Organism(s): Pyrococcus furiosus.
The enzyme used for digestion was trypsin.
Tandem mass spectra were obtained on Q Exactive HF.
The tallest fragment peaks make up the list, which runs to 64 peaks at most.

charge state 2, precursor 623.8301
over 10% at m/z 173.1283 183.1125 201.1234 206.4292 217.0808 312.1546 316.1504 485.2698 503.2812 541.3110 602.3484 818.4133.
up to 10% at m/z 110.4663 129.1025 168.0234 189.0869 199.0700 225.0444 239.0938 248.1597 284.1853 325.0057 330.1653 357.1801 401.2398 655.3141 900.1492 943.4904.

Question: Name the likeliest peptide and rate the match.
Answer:
* ISEVSEVPGTTK, probability 99%

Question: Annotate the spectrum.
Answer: {"129.1025": "y1-H2O", "173.1283": "a2", "183.1125": "b2-H2O", "189.0869": "internal SE-CO", "199.0700": "internal SE-H2O", "201.1234": "b2", "217.0808": "internal SE", "248.1597": "y2", "312.1546": "b3-H2O", "316.1504": "internal SEV", "330.1653": "b3", "485.2698": "y5-H2O", "503.2812": "y5", "602.3484": "y6"}